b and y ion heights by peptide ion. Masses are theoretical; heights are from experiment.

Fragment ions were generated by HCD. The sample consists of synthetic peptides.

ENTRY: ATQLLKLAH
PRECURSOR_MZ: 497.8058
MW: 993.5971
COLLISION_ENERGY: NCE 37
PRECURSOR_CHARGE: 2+
156.077 1.000 "y1"
173.092 0.140 "b2"
227.114 0.390 "y2"
291.192 0.020 "y5++"
301.151 0.150 "b3"
340.198 0.270 "y3"
347.734 0.020 "y6++"
411.763 0.030 "y7++"
414.235 0.110 "b4"
462.287 0.040 "y8++"
468.293 0.310 "y4"
527.319 0.030 "b5"
581.377 0.320 "y5"
694.461 0.240 "y6"
768.498 0.040 "b7"
822.520 0.040 "y7"
839.535 0.020 "b8"

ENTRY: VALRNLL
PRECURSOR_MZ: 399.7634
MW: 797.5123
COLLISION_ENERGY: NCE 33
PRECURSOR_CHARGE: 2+
132.102 0.100 "y1"
171.113 0.140 "b2"
245.186 0.020 "y2"
440.298 0.060 "b4"
515.330 0.170 "y4"
554.341 0.230 "b5"
628.414 0.710 "y5"
667.425 0.070 "b6"
699.451 1.000 "y6"

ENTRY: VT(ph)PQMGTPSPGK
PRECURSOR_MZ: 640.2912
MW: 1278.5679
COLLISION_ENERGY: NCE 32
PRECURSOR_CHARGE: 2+
147.113 0.180 "y1"
204.134 0.090 "y2"
281.090 0.180 "b2"
301.187 0.730 "y3"
388.219 0.070 "y4"
451.724 0.030 "y9++"
485.272 0.440 "y5"
500.250 0.870 "y10++"
506.201 0.050 "b4"
586.320 0.100 "y6"
643.341 0.490 "y7"
774.381 1.000 "y8"
902.440 0.500 "y9"
999.493 0.560 "y10"

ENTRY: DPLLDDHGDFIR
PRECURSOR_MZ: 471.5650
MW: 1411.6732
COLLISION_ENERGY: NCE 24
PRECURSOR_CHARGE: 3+
175.119 0.020 "y1"
213.087 0.150 "b2"
326.171 0.130 "b3"
372.693 0.080 "y6++"
430.206 0.190 "y7++"
435.271 0.040 "y3"
439.255 0.030 "b4"
487.720 0.420 "y8++"
544.262 1.000 "y9++"
550.298 0.020 "y4"
554.282 0.020 "b5"
600.804 0.750 "y10++"
607.320 0.110 "y5"
649.330 0.040 "y11++"
744.379 0.020 "y6"
974.433 0.030 "y8"